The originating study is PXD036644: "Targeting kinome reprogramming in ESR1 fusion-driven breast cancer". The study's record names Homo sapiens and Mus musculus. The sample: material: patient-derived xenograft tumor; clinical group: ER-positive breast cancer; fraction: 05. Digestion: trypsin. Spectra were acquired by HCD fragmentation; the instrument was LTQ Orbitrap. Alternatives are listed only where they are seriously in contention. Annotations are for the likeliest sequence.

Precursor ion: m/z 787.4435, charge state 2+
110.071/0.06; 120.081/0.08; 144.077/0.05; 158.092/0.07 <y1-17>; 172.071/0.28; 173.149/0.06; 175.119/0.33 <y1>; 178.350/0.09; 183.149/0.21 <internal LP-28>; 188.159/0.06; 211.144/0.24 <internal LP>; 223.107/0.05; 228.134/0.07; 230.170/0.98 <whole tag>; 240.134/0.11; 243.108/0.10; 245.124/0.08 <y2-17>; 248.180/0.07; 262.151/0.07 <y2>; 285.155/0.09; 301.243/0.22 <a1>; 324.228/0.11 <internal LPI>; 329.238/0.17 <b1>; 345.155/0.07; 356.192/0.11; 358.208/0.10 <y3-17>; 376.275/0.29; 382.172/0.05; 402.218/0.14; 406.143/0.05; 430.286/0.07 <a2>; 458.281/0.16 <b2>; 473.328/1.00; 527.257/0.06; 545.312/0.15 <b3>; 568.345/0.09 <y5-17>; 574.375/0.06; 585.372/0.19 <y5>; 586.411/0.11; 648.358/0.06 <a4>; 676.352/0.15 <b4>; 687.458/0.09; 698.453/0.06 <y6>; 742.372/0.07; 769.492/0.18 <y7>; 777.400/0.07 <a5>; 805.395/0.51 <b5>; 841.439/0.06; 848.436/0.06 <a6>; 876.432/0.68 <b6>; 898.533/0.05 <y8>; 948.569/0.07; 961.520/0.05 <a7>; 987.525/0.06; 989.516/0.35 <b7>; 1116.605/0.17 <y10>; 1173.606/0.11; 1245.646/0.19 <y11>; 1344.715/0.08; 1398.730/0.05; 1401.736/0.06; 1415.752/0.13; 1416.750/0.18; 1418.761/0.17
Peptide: [TMT6plex]-VESMEALPILSR (99%)
Elemental formula: C66[13C]4H121N16[15N]O21S | Precursor error: -1.5 ppm | Matched intensity: 58% | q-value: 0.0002 | From protein: Calmodulin-regulated spectrin-associated protein 1 (CAMSAP1, Q5T5Y3) | Residues: 1425-1436 | Organism: Homo sapiens | Observed mass: 1572.872 Da